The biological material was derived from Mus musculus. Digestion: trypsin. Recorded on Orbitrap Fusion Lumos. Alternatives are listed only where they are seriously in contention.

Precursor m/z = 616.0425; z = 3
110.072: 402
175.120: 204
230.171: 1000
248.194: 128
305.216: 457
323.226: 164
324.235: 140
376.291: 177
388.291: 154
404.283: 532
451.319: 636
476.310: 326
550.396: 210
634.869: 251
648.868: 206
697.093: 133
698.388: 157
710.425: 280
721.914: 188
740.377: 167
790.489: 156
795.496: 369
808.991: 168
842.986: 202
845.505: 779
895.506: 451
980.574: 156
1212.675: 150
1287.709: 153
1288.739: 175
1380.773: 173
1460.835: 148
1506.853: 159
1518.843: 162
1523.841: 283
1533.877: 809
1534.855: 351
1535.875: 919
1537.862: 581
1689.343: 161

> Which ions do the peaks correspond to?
{"305.22": "tag ion", "376.29": "a1", "404.28": "b1", "451.32": "y1", "476.31": "b3^2", "550.40": "y2", "648.87": "b6^2", "698.39": "b7^2", "710.43": "y3", "721.91": "y7^2", "895.51": "y5"}

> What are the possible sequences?
[+304.2071]-VK[+304.2071]DGQC[+57.0215]VK[+304.2071], probability 99%

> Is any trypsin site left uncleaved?
1 found, after K2.

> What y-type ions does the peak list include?
y1, y2, y3, y5 and y7.